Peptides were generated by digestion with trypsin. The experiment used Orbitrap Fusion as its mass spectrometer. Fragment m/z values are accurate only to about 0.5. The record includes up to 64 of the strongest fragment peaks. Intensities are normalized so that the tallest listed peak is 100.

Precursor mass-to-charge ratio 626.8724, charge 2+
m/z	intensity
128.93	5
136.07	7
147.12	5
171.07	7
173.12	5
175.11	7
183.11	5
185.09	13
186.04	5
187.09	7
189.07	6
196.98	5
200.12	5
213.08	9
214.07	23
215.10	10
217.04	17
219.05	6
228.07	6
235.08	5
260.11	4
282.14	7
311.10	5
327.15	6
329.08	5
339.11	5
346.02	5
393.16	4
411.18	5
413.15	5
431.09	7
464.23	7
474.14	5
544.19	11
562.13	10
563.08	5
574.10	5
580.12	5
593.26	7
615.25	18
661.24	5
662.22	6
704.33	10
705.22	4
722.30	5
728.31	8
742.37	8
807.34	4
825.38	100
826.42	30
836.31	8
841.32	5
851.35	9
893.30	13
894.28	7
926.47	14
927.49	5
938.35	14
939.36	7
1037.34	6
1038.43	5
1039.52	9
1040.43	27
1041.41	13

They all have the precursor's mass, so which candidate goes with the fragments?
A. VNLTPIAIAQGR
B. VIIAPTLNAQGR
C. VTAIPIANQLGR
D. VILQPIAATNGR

Selected: A, VNLTPIAIAQGR.

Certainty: 99%
Peak identities: 825.38 [y8] | 826.42 [y8 M+1] | 214.07 [b2] | 615.25 [y6] | 926.47 [y9] | 544.19 [y5] | 1039.52 [y10] | 728.31 [y7] | 175.11 [y1] | 431.09 [y4] | 327.15 [b3] | 411.18 [b4-NH3] | 196.98 [b2-NH3] | 927.49 [y9 M+1] | 807.34 [y8-H2O]